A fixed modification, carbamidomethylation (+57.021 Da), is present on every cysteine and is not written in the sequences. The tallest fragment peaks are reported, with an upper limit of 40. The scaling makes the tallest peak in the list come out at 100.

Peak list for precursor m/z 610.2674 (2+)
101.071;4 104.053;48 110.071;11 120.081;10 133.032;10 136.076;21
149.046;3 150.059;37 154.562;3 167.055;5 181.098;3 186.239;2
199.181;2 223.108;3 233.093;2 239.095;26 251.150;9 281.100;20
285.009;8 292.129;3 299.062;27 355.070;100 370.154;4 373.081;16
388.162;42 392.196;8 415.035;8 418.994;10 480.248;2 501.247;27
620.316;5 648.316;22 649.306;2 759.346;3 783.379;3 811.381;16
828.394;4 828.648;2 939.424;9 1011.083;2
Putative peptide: SYHIFYQMM
Confidence in the match: 0.99
PTMs: none
Formula: C57H78N12O14S2
Monoisotopic mass: 1218.5202 Da
Mass error: +0.0 ppm
Cleavages seen: 6 of 8
From protein: Myosin heavy chain, muscle (ANN_16030, A0ABQ8SHU0)
Protein positions: 331-339
Precursor neutral mass: 1218.520 Da
Marked peaks: 150.059 [y1]; 281.100 [y2]; 388.162 [b3]; 501.247 [b4]; 648.316 [b5]; 811.381 [b6]; 233.093 [b2-H2O]; 370.154 [b3-H2O]; 223.108 [a2]; 251.150 [int HI]; 292.129 [int YQ]; 101.071 [Q immonium]; 104.053 [M immonium]; 110.071 [H immonium]; 120.081 [F immonium]; 136.076 [Y immonium]

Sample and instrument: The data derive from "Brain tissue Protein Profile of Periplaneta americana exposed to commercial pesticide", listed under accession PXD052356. Sample origin: Periplaneta americana. The sample: material: brain tissue; treatment: commercial pesticide (Laxman Rekha). Digestion: trypsin. Acquired on Q Exactive with HCD.